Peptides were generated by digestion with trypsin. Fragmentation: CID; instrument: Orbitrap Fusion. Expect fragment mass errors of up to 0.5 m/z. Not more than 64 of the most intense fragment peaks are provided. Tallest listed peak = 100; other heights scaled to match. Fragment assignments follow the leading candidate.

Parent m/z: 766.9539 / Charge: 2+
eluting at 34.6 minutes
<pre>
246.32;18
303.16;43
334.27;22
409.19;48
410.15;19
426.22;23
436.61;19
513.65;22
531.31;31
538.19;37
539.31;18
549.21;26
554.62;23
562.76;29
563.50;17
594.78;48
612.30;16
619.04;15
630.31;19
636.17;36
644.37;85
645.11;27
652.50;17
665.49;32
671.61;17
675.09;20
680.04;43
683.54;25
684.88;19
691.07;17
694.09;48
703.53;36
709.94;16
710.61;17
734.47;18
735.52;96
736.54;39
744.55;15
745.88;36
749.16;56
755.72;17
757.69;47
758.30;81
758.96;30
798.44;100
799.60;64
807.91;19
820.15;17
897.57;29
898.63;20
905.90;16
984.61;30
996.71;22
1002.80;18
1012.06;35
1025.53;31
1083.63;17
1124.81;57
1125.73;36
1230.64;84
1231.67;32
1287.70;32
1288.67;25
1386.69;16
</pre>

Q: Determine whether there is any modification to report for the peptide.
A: No.

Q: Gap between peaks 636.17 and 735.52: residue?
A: A difference of 99.35 is observed; it matches valine (V), residue mass 99.07.

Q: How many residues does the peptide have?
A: The peptide has 13 residues.

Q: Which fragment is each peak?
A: 246.32 y2, 409.19 y3, 426.22 b4, 554.62 b5 or y9^2, 636.17 y5, 644.37 b11^2, 665.49 b6-18, 683.54 b6, 694.09 b12^2, 735.52 y6, 736.54 y6 iso1, 758.30 precursor-18^2, 798.44 b7, 799.60 b7 iso1, 897.57 b8, 898.63 b8 iso1, 1025.53 b9, 1124.81 b10, 1125.73 b10 iso1, 1287.70 b11, 1288.67 b11 iso1, 1386.69 b12

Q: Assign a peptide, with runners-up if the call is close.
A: GRVLKEDVQVYVK 99%